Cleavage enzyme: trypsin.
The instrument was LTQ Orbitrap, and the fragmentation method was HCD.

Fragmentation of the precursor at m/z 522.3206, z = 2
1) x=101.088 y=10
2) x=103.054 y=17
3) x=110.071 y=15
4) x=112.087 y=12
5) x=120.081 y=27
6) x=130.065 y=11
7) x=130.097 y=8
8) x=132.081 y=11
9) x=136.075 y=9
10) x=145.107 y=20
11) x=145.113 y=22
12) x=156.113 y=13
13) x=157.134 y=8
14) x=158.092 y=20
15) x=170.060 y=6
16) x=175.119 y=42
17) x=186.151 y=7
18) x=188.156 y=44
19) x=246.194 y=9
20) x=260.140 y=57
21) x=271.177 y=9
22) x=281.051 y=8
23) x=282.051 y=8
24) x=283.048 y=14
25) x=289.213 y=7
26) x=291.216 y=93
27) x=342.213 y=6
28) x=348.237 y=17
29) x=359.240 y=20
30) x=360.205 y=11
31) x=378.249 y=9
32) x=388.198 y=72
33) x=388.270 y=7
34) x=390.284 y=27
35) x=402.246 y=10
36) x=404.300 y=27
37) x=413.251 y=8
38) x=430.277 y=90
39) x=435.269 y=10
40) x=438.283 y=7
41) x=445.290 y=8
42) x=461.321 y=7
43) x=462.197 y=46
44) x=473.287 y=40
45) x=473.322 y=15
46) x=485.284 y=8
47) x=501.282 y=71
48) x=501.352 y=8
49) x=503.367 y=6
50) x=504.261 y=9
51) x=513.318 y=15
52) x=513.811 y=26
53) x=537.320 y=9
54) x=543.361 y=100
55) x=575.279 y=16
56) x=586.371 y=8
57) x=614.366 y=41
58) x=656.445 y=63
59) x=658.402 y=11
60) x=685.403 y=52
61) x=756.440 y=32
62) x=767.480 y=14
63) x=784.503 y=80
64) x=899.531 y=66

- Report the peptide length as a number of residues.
  8 amino acid residues.

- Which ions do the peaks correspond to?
  Imm-R-17 112.09; y1-17 158.09; y1 175.12; b1 260.14; y2-17 271.18; y3-17 342.21; y3 359.24; a2 360.21; b2 388.20; y4-17 413.25; y4 430.28; a3 473.29; b3 501.28; parent-18^2+ 513.32; parent-17^2+ 513.81; y5 543.36; a4 586.37; b4 614.37; y6 656.45; b5 685.40; b6 756.44; y7-17 767.48; y7 784.50

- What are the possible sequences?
  (itraq4)-DQLLAAIR
P(correct): 99%

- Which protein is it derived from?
  Leiomodin-1 (LMOD1, P29536), residues 576 to 583.

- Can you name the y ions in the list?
  y1, y3, y4, y5, y6 and y7.

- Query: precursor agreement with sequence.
  That is an error of +0.9 ppm, since the calculated m/z is 522.3201.

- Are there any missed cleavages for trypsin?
  Missed cleavages: none.